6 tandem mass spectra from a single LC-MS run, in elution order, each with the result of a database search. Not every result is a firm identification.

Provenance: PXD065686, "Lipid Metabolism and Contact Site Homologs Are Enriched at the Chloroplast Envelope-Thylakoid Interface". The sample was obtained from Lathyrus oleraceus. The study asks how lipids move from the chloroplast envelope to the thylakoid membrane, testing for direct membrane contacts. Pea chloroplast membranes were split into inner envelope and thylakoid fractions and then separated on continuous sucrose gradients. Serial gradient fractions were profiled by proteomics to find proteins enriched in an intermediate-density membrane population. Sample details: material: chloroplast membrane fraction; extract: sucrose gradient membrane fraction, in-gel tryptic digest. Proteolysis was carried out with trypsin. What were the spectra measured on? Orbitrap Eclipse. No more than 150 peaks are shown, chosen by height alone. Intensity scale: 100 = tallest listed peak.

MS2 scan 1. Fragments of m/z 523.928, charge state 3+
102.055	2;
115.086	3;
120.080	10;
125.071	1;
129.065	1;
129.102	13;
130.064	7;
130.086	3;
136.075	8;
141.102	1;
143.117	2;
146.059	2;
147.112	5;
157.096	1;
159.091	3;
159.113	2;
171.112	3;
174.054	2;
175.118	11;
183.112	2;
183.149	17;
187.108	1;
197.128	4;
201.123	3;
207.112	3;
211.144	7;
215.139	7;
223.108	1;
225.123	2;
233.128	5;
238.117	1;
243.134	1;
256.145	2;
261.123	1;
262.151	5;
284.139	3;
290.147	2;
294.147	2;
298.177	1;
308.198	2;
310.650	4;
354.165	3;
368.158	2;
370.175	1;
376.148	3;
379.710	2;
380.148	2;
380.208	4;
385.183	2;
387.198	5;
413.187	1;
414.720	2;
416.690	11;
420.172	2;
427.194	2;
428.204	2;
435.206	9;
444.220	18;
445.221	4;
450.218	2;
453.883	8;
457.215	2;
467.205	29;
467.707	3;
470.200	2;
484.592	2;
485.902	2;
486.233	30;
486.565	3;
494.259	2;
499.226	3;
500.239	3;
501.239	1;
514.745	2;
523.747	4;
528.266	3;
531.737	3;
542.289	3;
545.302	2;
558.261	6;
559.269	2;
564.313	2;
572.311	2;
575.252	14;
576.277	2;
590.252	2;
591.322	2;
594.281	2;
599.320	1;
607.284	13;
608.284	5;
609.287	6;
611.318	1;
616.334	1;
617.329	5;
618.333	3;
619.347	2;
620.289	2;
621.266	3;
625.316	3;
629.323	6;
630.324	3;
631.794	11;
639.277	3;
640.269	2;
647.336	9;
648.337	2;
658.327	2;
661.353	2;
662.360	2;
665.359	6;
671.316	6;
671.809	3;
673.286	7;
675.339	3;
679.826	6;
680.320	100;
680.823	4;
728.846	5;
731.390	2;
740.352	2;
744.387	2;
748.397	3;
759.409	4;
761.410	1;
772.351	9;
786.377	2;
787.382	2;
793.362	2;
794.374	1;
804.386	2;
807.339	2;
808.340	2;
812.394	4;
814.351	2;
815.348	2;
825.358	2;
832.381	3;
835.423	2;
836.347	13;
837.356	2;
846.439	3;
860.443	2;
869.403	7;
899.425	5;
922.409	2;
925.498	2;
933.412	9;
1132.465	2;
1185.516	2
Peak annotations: y11^2 680.320; y12^3 486.233; a2 183.149; y9^2 575.252; y10^2 631.794; y1 175.118; y6^2 416.690; y11^3 453.883; b2 211.144; y11-18^2 671.316; y12^2 728.846; y4^2 310.650; y11^2 13C 680.823; PLSTE internal 528.266; PPLSTE internal 625.316; y11-17^2 671.809; y12^3 13C 486.565; y8^2 531.737; y4 620.289; y6-17 815.348; E immonium 102.055; y9-17 1132.465; b3 308.198; PLS internal 298.177
Top hit: LPPLSTEPN[Deamidated]RC[Carbamidomethyl]ER [95%]
Chemical formula: C65H108N20O23S
Source protein: Thylakoid lumenal 17.4 kDa protein (KIW84_052352, A0A9D4WPU8)
Order not fixed by the main ion series: T6-E7, P8-N9, R10-E12

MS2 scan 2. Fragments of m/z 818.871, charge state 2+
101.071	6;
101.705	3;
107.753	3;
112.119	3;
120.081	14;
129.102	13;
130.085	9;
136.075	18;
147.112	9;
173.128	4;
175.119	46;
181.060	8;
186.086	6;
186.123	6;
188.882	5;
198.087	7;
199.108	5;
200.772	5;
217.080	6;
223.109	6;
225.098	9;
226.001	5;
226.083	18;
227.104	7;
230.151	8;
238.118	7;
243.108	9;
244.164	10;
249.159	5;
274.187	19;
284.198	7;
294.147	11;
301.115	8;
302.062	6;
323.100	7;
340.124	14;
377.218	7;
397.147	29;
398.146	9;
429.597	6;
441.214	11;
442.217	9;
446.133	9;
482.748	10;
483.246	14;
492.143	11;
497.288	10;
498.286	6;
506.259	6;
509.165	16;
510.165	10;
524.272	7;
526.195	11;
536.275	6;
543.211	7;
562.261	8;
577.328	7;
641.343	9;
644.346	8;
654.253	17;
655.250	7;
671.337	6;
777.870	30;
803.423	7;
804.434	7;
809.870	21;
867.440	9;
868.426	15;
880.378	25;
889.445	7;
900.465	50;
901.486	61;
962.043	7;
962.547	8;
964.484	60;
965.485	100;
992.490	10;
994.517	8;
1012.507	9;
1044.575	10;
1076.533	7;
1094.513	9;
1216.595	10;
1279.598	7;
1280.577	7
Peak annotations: y8 13C 965.485; y8 964.484; b4-17 397.147; parent-17^2 809.870; b2-17 226.083; b6-18 654.253; b3-17 340.124; F immonium 120.081; y8^2 13C 483.246; y1-18 129.102; y2 294.147; y3 441.214; b5-17 526.195; y8^2 482.748; y1 147.112; b2 243.108; y7 867.440; b4-17 13C 398.146; y5 641.343; y1-17 130.085; b2-18 225.098; y2-64 230.151; NGE internal 301.115; b5 543.211; PPESL internal 524.272; y3-64 377.218; y11 1279.598; PPESLF internal 671.337; a1 101.071
Top hit: QNNGEEPPESLFM[Oxidation]K selected as M+1 [99%]
Chemical formula: C69H106N18O26S
Source protein: Tubulin alpha-6 chain (KIW84_065747, A0A9D4WHQ0)
Order not fixed by the main ion series: Q1-N2, G4-E5, P8-E9, S10-L11

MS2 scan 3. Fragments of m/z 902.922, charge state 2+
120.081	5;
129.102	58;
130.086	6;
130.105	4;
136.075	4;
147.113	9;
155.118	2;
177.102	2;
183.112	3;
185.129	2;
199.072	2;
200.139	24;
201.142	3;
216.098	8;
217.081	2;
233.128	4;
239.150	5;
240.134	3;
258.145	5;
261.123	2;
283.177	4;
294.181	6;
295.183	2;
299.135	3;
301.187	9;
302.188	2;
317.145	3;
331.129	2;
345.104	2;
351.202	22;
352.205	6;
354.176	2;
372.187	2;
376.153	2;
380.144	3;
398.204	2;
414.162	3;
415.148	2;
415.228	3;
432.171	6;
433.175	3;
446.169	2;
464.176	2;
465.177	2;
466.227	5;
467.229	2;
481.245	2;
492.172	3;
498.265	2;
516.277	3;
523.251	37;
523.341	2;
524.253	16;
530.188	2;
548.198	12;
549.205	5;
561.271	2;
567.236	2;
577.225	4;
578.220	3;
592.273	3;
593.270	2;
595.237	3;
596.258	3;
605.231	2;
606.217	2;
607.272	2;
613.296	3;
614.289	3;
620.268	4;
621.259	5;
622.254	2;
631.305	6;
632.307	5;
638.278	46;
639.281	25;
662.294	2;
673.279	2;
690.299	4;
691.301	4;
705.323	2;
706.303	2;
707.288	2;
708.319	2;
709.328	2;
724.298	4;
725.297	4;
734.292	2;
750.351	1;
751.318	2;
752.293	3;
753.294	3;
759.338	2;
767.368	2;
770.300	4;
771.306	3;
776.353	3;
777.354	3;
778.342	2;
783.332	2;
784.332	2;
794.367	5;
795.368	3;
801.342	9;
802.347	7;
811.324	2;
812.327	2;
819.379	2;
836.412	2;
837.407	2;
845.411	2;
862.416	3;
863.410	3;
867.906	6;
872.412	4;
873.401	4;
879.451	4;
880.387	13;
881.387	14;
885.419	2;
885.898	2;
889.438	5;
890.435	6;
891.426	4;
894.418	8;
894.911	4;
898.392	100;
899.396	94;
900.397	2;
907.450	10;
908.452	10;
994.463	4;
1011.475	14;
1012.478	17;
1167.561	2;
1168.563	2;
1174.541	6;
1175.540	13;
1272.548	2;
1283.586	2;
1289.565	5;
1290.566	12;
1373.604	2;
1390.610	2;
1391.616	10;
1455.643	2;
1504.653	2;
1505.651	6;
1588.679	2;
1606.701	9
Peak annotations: y8 898.392; y8 13C 899.396; y1-18 129.102; y6 638.278; y5 523.251; y6 13C 639.281; b2 200.139; y3 351.202; y9 13C 1012.478; y5 13C 524.253; y9 1011.475; y8-18 13C 881.387; y8-18 880.387; PYN[Deamidated]GD internal 548.198; b8 907.450; b8 13C 908.452; y1 147.113; y7 801.342; b3 301.187; TN internal 216.098; parent-17^2 894.418; y7 13C 802.347; y1-17 130.086; b6 631.305; y3 13C 352.205; y10 1174.541; y2 294.181; TNTD internal 432.171; b7 794.367; PYN[Deamidated]GD internal 13C 549.205; y11 1289.565; b6 13C 632.307; y4 466.227; F immonium 120.081; b8-18 889.438; y1-18 13C 130.105; PY-28 internal 233.128; y6-18 620.268; b3-18 283.177; a8 879.451; Y immonium 136.075; TDY internal 380.144; b7 13C 795.368; b5 516.277; b2-17 183.112; b7-18 776.353; b6-18 613.296; TNT internal 317.145; TNTD internal 13C 433.175; b4 415.228; TNT-18 internal 299.135; b7-18 13C 777.354; b2 13C 201.142; PYN[Deamidated] internal 376.153; y14-17 1588.679; y12 1390.610; y7-18 783.332; b5-18 498.265; N[Deamidated]GDG internal 345.104; b10 13C 1168.563; y13 1504.653; b3 13C 302.188; TD internal 217.081; b4-17 398.204; PY internal 261.123; y2 13C 295.183; y4 13C 467.229; y7-18 13C 784.332; y11-17 1272.548; b10 1167.561; TD-18 internal 199.072; y8 13C2 900.397
Top hit: AKTNTDYLPYN[Deamidated]GDGFK [99%]
Chemical formula: C81H117N19O28
Order not fixed by the main ion series: A1-K2

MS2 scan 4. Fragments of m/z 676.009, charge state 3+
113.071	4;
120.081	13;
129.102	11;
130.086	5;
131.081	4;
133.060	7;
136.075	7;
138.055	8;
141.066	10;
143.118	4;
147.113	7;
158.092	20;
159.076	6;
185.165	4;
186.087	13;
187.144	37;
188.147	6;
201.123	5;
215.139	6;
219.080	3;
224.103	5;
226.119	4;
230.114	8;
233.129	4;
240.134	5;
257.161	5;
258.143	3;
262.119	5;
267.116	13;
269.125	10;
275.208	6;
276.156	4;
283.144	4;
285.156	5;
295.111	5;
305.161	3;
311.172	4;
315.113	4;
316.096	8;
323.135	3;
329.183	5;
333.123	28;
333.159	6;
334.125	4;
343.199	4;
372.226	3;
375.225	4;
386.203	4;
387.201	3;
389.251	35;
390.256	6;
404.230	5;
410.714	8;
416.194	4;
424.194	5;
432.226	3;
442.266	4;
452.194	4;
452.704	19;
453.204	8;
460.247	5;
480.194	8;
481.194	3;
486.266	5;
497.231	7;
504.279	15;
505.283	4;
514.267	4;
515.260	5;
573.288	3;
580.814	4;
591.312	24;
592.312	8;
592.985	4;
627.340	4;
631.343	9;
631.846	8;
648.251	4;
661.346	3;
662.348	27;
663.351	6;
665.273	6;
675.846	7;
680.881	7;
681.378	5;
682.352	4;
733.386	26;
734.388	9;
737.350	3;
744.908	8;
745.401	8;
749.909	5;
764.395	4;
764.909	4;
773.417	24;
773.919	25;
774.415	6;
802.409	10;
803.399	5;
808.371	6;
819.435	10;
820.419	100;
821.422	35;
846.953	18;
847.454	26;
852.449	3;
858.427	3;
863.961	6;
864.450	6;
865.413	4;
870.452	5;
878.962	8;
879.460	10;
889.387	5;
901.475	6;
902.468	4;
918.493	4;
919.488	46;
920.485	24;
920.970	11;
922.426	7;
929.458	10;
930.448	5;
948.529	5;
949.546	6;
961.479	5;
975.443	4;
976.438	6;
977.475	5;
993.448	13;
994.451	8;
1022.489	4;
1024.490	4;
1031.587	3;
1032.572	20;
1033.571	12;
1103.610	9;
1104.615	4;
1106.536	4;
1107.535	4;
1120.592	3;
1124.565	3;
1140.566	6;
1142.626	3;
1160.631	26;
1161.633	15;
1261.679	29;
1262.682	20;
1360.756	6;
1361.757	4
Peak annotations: y13^2 820.419; y11^2 662.348; y10 1160.631; y10 13C 1161.633; y1-18 129.102; b2-18 141.066; y6 745.401; Y immonium 136.075; y1 147.113; b2 159.076; b7-18^2 424.194; y4-17 486.266; y1-17 130.086; b7 865.413; a2 131.081; y3 375.225; b4 386.203; y10^2 580.814; y10-18 1142.626
Top hit: SANLRC[Carbamidomethyl]YTKEGIEQDLK selected as M+1 [25%]; or something unlisted [75%]

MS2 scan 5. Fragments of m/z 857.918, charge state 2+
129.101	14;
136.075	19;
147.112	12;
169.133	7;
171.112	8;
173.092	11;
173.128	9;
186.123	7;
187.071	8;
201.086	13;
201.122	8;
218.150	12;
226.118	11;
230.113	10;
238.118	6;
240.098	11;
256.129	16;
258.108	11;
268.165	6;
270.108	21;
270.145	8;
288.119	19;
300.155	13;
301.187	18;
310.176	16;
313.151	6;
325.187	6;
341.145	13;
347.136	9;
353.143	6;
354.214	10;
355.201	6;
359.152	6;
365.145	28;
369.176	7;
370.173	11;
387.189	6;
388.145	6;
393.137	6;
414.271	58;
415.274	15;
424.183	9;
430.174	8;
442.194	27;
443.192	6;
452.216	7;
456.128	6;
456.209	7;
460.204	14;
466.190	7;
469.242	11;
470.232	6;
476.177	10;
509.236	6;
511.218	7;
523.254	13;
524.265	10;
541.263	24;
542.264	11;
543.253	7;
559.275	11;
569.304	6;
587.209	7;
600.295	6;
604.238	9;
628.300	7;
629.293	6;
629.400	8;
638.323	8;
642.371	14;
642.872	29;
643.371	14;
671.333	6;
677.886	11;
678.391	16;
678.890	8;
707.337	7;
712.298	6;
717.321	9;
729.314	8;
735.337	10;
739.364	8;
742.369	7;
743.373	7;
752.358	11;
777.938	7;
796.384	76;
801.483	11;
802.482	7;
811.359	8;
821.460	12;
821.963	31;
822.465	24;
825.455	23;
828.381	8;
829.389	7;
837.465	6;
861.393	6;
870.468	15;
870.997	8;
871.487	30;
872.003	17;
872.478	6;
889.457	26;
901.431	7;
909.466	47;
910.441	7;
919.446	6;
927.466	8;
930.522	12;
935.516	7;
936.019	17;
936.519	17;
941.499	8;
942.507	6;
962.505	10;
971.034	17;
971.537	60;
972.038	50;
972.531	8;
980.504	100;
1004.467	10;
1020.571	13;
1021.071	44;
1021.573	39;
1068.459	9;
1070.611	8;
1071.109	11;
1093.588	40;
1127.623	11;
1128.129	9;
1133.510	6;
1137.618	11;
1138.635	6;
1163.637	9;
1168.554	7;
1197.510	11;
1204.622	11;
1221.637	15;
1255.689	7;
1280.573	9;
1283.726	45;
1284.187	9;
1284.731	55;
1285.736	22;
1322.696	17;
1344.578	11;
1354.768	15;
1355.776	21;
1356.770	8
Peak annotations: y9 980.504; y7 796.384; y8 909.466; y10 1093.588; a4 365.145; Y immonium 136.075; y12 1322.696; y2 310.176; y11 1221.637; y1-18 129.101; y1 147.112; y11-17 1204.622; b7 735.337; y4 524.265; y9-18 962.505; b5-18 476.177; b7-18 717.321; b6-18 604.238; y5 638.323; y6 739.364; y13^2 743.373; a7 707.337; b9-18 901.431; b4 393.137; b9 919.446; GTND internal 388.145
Top hit: GN[Deamidated]GYTQIAIGTNDVYK [98%]
Chemical formula: C75H115N19O27
Source protein: lactoylglutathione lyase (KIW84_050742, A0A9D4WKA8)
Order not fixed by the main ion series: G1-G3, D13-V14

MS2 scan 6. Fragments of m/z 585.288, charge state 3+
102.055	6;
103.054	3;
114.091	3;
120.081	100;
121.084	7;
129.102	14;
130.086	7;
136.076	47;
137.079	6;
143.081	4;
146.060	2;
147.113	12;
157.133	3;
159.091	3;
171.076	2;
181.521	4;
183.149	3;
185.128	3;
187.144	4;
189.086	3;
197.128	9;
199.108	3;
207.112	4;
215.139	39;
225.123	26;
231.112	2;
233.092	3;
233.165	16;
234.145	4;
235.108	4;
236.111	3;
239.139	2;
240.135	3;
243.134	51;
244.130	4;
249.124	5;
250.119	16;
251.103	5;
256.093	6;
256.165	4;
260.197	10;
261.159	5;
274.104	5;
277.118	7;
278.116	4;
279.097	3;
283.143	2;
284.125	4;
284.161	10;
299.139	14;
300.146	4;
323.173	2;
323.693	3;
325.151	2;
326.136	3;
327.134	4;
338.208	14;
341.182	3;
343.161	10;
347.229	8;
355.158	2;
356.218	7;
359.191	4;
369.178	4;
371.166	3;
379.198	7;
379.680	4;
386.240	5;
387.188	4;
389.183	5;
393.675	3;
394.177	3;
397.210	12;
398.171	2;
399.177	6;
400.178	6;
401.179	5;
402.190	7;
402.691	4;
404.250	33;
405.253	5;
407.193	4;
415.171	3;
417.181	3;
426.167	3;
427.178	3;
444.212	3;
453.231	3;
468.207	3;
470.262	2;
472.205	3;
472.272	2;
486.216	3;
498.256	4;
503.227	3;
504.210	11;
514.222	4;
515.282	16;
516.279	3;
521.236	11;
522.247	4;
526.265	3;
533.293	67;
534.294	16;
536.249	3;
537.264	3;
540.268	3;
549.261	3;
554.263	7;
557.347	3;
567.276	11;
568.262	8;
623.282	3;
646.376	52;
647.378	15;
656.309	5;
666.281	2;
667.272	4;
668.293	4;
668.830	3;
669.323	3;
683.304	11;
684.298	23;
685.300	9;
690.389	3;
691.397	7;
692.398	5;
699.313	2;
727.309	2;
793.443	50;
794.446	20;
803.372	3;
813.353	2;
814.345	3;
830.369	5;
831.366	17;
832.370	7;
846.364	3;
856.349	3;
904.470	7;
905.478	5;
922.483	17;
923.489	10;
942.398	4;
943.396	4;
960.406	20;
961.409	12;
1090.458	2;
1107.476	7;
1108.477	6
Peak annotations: F immonium 120.081; y5 533.293; y6 646.376; IE internal 243.134; y7 793.443; Y immonium 136.076; IE-28 internal 215.139; y4 404.250; IE-18 internal 225.123; b5 684.298; y7 13C 794.446; b7 960.406; y8 922.483; b6 831.366; y5 13C 534.294; y5-18 515.282; a2 250.119; FI-28 internal 233.165; y6 13C 647.378; y1-18 129.102; y1 147.113; b7 13C 961.409; b4-17 504.210; b4 521.236; y2 260.197; y8 13C 923.489; b5 13C 685.300; y3 347.229; b6 13C 832.370; b8 1107.476; y8-18 904.470; y1-17 130.086; F immonium 13C 121.084; KDYF internal 554.263; FE internal 277.118; Y immonium 13C 137.079; E immonium 102.055; b8 13C 1108.477; EGS-18 internal 256.093; DY-28 internal 251.103; EGS internal 274.104; y4-18 386.240; y4 13C 405.253; b3-17 389.183; FI internal 261.159; FE-28 internal 249.124; y8-18 13C 905.478; b5-17 667.272; IEGS internal 387.188; b2 278.116; KD internal 244.130; b7-18 942.398; b7-18 13C 943.396; YKD internal 407.193; b6-17 814.345; a6 803.372; y6^2 323.693; DYF internal 426.167; y8-17^2 453.231; DY internal 279.097; b4-18 503.227; b8-17 1090.458; b5-18 666.281; b6-18 813.353
Top hit: NYKDYFEFIEGSLK selected as M+1 [99%]
Chemical formula: C83H117N17O25
Source protein: Uncharacterized protein (KIW84_065769, A0A9D4WI43)
Order not fixed by the main ion series: N1-Y2, K3-D4